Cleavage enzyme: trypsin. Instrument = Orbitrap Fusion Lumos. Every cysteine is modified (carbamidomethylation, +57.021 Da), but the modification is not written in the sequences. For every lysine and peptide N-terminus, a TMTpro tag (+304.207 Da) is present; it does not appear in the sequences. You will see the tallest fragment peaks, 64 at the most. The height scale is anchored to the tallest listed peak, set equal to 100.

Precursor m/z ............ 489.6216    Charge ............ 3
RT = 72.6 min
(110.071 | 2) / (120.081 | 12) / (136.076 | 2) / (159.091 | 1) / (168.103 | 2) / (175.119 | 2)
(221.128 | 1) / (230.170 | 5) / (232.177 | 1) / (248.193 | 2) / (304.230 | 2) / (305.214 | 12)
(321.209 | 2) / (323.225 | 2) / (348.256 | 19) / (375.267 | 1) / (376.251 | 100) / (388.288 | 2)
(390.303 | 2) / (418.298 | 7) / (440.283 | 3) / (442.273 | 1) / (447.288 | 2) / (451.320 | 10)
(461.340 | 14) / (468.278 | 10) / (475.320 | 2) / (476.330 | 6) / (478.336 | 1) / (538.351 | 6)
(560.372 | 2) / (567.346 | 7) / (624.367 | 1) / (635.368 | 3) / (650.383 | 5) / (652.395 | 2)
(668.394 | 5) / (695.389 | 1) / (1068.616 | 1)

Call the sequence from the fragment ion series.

With m/z 489.6216 and charge 3+, the precursor has a neutral mass of 1465.843 Da.

The y-ion series, read from the C-terminus, with a start of 19.018 (water plus a proton):
y1 451.320: +432.302 = K(+304.21)
y2 538.351: +87.031 = S
y3 652.395: +114.044 = N
Remainder from the last y ion to MH+: 814.46 = an open gap

From a start of one proton (1.007), the b ions read from the N-terminal end:
b1 468.278: +467.271 = Y with the terminal +304.21
b2 567.346: +99.068 = V
b3 668.394: +101.048 = T

Joining the ladders at b 668.394 and y 652.395: 147.07 = F

Matched to YVTFNSK, 1465.843 Da calc.

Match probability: 99%
Interpreted peaks: F immonium (120.081), Y immonium (136.076), cleaved tag (305.214), a1+ (440.283), y1+ (451.320), b1+ (468.278), y2+ (538.351), b2+ (567.346), y3-NH3+ (635.368), b3-H2O+ (650.383), y3+ (652.395), b3+ (668.394)